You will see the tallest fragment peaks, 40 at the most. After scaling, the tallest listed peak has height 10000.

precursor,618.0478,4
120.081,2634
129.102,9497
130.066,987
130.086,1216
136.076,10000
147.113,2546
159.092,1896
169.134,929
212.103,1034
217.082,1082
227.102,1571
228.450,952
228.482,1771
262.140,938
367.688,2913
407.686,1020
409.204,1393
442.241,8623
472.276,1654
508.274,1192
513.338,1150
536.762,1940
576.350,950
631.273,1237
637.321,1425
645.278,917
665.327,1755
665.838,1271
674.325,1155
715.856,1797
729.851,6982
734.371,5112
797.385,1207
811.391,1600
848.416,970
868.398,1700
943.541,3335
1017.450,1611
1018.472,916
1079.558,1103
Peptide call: VARDPRFDDLSGEYNPEVFDK
Match confidence: high
Other candidates: none found
PTMs: none
Formula: C109H161N29O37
Theoretical neutral mass: 2468.1608 Da
Explained intensity: 71%
Bond coverage: 11 of 20
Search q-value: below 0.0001
Precursor neutral mass: 2468.162 Da
Fragment assignments: immonium F at 120.08 | y1-H2O+ at 129.10 | y1-NH3+ at 130.09 | immonium Y at 136.08 | y1+ at 147.11 | internal NP at 212.10 | internal PE at 227.10 | y2+ at 262.14 | y6++ at 367.69 | y3+ at 409.20 | b4+ at 442.24 | y4+ at 508.27 | b9++ at 536.76 | y5+ at 637.32 | b12++ at 665.33 | b13++ at 729.85 | y6+ at 734.37 | b14++ at 811.39 | y7+ at 848.42 | b15++ at 868.40

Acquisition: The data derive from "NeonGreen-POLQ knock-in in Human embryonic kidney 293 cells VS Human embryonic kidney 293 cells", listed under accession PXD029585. Organism: Homo sapiens. Experimental condition: strain: HEK-293T; material: nuclear extract; extract: mNeonGreen-Trap immunoprecipitation. Digestion protease: trypsin. Recorded with HCD fragmentation (instrument: Orbitrap Exploris 480).